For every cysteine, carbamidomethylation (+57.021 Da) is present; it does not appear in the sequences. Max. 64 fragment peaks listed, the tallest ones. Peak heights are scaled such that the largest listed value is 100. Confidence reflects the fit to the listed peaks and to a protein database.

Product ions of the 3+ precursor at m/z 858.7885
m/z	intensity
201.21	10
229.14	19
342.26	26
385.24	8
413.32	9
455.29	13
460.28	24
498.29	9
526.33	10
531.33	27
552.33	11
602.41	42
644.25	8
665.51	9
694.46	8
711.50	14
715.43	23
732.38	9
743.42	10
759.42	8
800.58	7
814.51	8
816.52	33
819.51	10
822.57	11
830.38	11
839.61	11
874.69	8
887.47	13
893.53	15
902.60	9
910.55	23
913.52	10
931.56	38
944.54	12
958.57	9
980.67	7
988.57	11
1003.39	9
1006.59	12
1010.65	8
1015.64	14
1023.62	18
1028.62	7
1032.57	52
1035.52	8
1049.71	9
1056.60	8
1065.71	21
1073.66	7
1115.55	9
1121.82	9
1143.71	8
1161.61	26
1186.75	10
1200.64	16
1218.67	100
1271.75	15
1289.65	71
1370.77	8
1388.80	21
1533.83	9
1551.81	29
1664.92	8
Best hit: DLILANAGAAIYVAGETDTLAAGVER - very strong, 99%
PTMs: none | Molecular formula: C112H184N30O39 | Bond coverage: 19 of 25 | Residues whose order the peaks leave open: D1-L2, N6-A7, G8-A9, G23-R26
Peak assignments: a2 = 201.21, b2 = 229.14, b3 = 342.26, y3-18 = 385.24, b4 = 455.29, y4 = 460.28, b5 = 526.33, y5 = 531.33, y6 = 602.41, b7-17 = 694.46, b7 = 711.50, y7 = 715.43, y8 = 816.52, b17^2 or b9-17 = 822.57, b9 = 839.61, b10-17 = 893.53, b10 = 910.55, y9-18 = 913.52, y9 = 931.56, b11-17 = 1006.59, b11 = 1023.62, y10 = 1032.57, y11-18 = 1143.71, y11 = 1161.61, b12 = 1186.75, b25^2 or y12-18 = 1200.64, y12 = 1218.67, y13 = 1289.65, y14-18 = 1370.77, y14 = 1388.80, y15-18 = 1533.83, y15 = 1551.81, y16 = 1664.92

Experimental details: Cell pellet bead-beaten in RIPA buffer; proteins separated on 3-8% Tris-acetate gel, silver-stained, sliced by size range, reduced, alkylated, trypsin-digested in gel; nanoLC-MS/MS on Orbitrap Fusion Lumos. Experimental condition: run type: fraction series; organism: Candidatus Nanohaloarchaeum antarcticus with Halorubrum lacusprofundi (enrichment co-culture); material: cells (whole cell protein extract); extract: SDS-PAGE gel slice, in-gel trypsin digest; fraction: gel slice 52-95 kDa. The proteins underwent trypsin digestion. The data come from Orbitrap Fusion Lumos. Expect fragment mass errors of up to 0.5 m/z.